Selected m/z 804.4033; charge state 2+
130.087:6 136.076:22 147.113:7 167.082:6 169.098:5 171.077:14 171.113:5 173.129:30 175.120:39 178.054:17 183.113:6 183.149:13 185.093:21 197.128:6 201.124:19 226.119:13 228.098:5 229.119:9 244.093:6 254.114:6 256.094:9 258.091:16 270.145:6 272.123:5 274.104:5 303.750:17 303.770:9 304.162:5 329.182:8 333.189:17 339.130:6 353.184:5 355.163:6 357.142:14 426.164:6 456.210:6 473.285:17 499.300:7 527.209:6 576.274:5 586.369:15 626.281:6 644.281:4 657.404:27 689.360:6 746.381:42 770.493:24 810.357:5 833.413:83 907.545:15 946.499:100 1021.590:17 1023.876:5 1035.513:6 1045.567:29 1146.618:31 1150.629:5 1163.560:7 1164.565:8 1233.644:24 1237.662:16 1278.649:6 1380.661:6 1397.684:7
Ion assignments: 175.120 (y1 +R), 333.189 (y3 +GT), 576.274 (y5 +NE), 689.360 (y6 +L), 746.381 (y7 +G), 833.413 (y8 +S), 946.499 (y9 +L), 1045.567 (y10 +V), 1146.618 (y11 +T), 1233.644 (y12 +S), 274.104 (b3 +GDT), 256.094 (b3-H2O), 357.142 (b4-H2O), 171.113 (internal GL), 173.129 (internal TV-CO), 183.113 (internal TV-H2O), 201.124 (internal TV), 244.093 (internal NE)
First choice: GDTTSTVLSGLNEGTR
Certainty: 0.99
Alternatives: -
Modifications: none
Calculated monoisotopic mass: 1606.7798 Da
Matched intensity: 51%
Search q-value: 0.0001
Precursor neutral mass: 1606.792 Da
Order taken from the database: G1-T3, N12-E13, G14-T15

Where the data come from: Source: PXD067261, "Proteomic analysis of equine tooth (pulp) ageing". The sample comes from Equus caballus. Conditions of this sample: material: dental pulp of cheek tooth; extract: guanidine hydrochloride extract. The enzyme used for digestion was trypsin. Data were collected on Q Exactive HF.